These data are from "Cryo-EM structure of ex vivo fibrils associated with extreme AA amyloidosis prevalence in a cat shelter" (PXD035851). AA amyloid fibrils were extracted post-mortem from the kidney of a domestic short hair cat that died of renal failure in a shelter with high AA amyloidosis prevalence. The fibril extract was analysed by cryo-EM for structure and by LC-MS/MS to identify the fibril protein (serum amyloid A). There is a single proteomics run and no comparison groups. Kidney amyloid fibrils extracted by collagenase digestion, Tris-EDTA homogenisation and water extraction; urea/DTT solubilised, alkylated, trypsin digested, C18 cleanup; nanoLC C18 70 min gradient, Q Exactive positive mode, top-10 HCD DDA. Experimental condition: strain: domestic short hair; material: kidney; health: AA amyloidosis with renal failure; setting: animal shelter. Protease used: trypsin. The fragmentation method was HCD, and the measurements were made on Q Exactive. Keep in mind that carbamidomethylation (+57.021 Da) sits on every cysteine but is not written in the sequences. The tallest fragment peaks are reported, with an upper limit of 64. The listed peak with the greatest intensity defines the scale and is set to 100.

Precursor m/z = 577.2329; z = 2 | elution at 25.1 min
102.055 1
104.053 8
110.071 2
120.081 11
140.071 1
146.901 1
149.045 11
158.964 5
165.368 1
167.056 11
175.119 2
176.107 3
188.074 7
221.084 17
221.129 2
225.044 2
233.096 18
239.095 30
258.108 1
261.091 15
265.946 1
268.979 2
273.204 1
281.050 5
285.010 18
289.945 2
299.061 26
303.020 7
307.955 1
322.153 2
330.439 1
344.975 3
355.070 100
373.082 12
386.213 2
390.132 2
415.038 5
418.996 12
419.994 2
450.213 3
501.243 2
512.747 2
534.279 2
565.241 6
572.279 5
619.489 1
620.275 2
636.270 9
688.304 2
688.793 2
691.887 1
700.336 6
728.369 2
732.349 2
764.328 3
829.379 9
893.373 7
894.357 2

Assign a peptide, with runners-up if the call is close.
MEEQADQM(+15.99)R - 99%

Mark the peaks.
102.055	Imm-E
104.053	Imm-M
175.119	y1
233.096	a2
261.091	b2
322.153	y2
386.213	y3-CH4SO
390.132	b3
450.213	y3
501.243	y4-CH4SO
565.241	y4
572.279	y5-CH4SO
636.270	y5
700.336	y6-CH4SO
764.328	y6
829.379	y7-CH4SO
893.373	y7

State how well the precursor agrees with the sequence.
With a calculated m/z of 577.2343, the error comes to -2.3 ppm.

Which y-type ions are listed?
y1, y2, y3, y4, y5, y6 and y7.